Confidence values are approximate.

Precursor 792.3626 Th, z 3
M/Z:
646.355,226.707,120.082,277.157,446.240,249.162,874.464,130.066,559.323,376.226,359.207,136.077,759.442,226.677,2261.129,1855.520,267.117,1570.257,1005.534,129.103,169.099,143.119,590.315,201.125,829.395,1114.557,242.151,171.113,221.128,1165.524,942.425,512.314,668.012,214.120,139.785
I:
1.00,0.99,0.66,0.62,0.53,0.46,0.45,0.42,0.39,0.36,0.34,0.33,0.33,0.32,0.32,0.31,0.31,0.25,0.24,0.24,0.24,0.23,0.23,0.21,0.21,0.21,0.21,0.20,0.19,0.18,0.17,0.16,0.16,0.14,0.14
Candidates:
1. IYVVDPFSEC(cam)C(cam)MDISLSPSR (99%)
Mods: carbamidomethylation on C10 and carbamidomethylation on C11; Error: +0.7 ppm; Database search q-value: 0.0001; Protein: Insulin receptor substrate 4 (IRS4, O14654); Species: Homo sapiens
Fragment matches: {"120.082": "imm. F", "136.077": "imm. Y", "201.125": "IS internal", "249.162": "a2", "277.157": "b2", "359.207": "y3", "376.226": "b3", "446.240": "y4", "559.323": "y5", "590.315": "b5", "646.355": "y6", "759.442": "y7", "874.464": "y8"}

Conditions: Sample species: Homo sapiens. Biotinylated G4-containing core promoter DNA on streptavidin beads incubated with HEK293T nuclear extract ± TMPyP4; on-bead two-step trypsin digestion in urea, C18 StageTip desalting; EASY-nLC Hypersil GOLD C18, 3 h gradient, Orbitrap Exploris 480 with FAIMS Pro. Sample conditions: strain: HEK293T; material: nuclear extract; extract: pull-down with biotinylated G4-containing core promoter DNA; treatment: vehicle (DMSO). Proteolysis was carried out with trypsin. Instrument: Orbitrap Exploris 480; fragmentation: HCD.